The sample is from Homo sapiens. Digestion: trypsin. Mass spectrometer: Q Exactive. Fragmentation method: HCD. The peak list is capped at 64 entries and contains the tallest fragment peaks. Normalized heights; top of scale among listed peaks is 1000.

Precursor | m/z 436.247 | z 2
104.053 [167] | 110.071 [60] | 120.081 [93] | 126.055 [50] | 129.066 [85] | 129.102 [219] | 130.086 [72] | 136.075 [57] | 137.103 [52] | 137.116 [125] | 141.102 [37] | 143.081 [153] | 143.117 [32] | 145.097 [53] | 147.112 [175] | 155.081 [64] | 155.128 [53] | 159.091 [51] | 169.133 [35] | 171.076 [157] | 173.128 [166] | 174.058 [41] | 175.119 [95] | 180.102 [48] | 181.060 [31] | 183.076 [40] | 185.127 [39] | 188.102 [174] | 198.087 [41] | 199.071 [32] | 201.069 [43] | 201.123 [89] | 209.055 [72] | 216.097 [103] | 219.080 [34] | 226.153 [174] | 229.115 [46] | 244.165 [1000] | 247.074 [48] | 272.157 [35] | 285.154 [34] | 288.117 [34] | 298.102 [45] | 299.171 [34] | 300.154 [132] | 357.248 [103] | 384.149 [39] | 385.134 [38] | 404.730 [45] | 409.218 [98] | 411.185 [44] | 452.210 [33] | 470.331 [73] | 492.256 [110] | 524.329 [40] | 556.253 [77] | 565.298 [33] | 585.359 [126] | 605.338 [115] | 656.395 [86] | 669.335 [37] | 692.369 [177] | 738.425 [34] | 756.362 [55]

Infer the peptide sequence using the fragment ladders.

A neutral mass of 870.479 Da follows from the precursor at m/z 436.247 with charge 2+.

From a start of water plus a proton (19.018), the y ions read from the C-terminal end:
y1 147.112: +128.094 = K
y2 244.165: +97.053 = P
y3 357.248: +113.083 = L/I
y4 470.331: +113.083 = L/I
y5 585.359: +115.028 = D
y6 656.395: +71.036 = A
Intact peptide (MH+) less the final y ion: 215.09 = possibly N + T, or Q + S

Result: <gap 215.09>ADLLPK, incomplete where a mass is shown. Read L as L or I.

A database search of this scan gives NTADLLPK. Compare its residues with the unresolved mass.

The gap of 215.09 is NT, calculated 215.091.
Whole peptide: calculated 870.481 Da, measured 870.479.

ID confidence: 99%
Fragment ions:
y1-H2O+ 129.10
y1-NH3+ 130.09
y1+ 147.11
a2+ 188.10
b2-H2O+ 198.09
b2-NH3+ 199.07
b2+ 216.10
y2-H2O+ 226.15
y2+ 244.17
TAD internal 288.12
ADL internal 300.15
y3+ 357.25
b4-H2O+ 384.15
b4-NH3+ 385.13
y4+ 470.33
y5+ 585.36
y6+ 656.40